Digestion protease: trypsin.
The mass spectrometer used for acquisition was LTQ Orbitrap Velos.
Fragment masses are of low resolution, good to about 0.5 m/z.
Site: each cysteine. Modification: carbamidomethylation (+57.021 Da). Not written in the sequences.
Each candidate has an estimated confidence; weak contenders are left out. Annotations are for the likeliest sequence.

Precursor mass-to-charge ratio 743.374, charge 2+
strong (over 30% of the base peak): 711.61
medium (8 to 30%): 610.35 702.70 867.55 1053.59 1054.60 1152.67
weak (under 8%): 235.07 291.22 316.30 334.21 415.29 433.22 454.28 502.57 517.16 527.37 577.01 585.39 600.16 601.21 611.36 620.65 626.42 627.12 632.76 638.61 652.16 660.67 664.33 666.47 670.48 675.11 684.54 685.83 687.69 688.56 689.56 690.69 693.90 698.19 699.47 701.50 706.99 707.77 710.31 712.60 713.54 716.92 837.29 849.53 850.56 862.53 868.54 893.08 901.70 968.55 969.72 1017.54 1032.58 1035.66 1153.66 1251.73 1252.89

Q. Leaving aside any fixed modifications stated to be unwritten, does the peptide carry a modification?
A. Yes. What should be reported: oxidation on M1.

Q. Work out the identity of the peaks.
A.
- y3, 291.22
- y4, 454.28
- y6, 610.35
- y8, 867.55
- y9, 1053.59
- y9^2, 527.37
- y10, 1152.67
- y10^2, 577.01
- y11^2, 626.42
- b3, 334.21
- b9, 1032.58
- y6 isotope, 611.36
- y8 isotope, 868.54
- y9 isotope, 1054.60
- y10 isotope, 1153.66

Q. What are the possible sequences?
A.
1. M[+15.9949]SVVWEKGVYSGK [confident, 99%]